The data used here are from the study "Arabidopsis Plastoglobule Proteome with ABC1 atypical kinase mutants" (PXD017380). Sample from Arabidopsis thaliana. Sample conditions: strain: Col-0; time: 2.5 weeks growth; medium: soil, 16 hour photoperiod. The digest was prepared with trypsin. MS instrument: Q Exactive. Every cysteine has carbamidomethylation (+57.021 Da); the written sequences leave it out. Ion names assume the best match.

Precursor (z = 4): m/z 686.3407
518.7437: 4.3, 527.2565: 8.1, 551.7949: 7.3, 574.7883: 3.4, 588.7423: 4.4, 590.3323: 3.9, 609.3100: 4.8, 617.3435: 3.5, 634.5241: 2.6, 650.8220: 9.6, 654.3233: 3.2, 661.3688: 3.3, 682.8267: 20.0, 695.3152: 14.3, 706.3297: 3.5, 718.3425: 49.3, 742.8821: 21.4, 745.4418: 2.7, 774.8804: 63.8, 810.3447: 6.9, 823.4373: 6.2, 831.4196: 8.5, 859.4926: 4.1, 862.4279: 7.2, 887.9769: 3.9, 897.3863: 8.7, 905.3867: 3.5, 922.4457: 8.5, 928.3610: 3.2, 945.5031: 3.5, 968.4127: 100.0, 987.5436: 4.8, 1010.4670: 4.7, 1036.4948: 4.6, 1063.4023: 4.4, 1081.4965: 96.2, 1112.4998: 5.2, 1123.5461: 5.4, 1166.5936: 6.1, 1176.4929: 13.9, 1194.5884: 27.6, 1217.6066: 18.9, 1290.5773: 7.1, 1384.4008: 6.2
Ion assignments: 617.3435 y_5 | 745.4418 y_6 +K | 859.4926 y_7 +N | 987.5436 y_8 +Q | 551.7949 y_9²⁺ +D | 1217.6066 y_10 +D | 609.3100 y_10²⁺ | 682.8267 y_11²⁺ +M(ox) | 718.3425 y_12²⁺ +A | 774.8804 y_13²⁺ +L | 831.4196 y_14²⁺ +I | 887.9769 y_15²⁺ +L | 968.4127 b_8 | 1081.4965 b_9 +L | 1194.5884 b_10 +I | 654.3233 b_11²⁺ +L | 650.8220 y_11-CH4SO²⁺ | 742.8821 y_13-CH4SO²⁺ | 1166.5936 a_10
Possible peptides:
* ASDFREFDLILAM(ox)DDQNKEDILK (near certain, 99%)
PTMs: oxidation on M13 | Error: +4.3 ppm | Bonds covered: 11 of 22 | Observed mass: 2741.334 Da